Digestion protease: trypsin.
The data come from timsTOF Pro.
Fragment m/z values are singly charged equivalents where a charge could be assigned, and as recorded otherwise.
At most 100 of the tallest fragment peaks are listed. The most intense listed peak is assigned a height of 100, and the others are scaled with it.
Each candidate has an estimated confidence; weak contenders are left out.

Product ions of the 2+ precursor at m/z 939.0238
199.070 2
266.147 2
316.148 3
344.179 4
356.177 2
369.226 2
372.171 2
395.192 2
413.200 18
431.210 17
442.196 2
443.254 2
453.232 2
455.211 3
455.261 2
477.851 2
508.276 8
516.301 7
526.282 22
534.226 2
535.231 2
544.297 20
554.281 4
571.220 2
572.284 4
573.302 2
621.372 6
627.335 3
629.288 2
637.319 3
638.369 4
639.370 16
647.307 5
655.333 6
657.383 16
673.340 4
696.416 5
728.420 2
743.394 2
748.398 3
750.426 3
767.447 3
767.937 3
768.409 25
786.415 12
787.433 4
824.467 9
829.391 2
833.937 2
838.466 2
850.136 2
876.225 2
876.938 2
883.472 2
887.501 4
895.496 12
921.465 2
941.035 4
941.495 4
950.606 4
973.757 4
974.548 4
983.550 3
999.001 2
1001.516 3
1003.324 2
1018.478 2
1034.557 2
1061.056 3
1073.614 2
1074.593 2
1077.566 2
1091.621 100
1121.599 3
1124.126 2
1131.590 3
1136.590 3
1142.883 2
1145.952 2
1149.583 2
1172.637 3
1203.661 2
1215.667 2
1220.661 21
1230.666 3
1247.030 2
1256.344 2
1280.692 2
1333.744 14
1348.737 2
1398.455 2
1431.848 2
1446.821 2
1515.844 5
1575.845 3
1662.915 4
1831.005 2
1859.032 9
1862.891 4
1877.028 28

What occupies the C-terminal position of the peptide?
Valine, i.e. V.

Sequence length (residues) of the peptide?
Number of residues: 17.

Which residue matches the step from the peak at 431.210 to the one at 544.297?
Observed 113.087, residue mass 113.084, matched to leucine or isoleucine (L/I).

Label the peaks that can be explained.
455.261 [y4]; 696.416 [y6 +QI]; 824.467 [y7 +Q]; 895.496 [y8 +A]; 1091.621 [y10 +PV]; 1220.661 [y11 +E]; 1333.744 [y12 +L]; 1446.821 [y13 +I]; 767.447 [y14^2 +S]; 1662.915 [y15 +E]; 344.179 [b3 +TIE]; 431.210 [b4 +S]; 544.297 [b5 +I]; 657.383 [b6 +L]; 786.415 [b7 +E]; 883.472 [b8 +P]; 1073.614 [y10-18]; 1074.593 [y10-17]; 1203.661 [y11-17]; 1515.844 [y14-18]; 413.200 [b4-18]; 526.282 [b5-18]; 639.370 [b6-18]; 768.409 [b7-18]; 516.301 [a5]; 1877.028 [precursor]

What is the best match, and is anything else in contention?
TIESILEPVAQQISHLV (prob. 0.99)

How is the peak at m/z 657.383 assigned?
m/z 657.383 is assigned as b6, that is, the first 6 residues (TIESIL), charge 1+.

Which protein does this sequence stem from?
Vinculin (Vcl, Q64727), residues 8 to 24.

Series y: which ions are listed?
y4, y6, y7, y8, y10, y11, y12, y13, y14 and y15.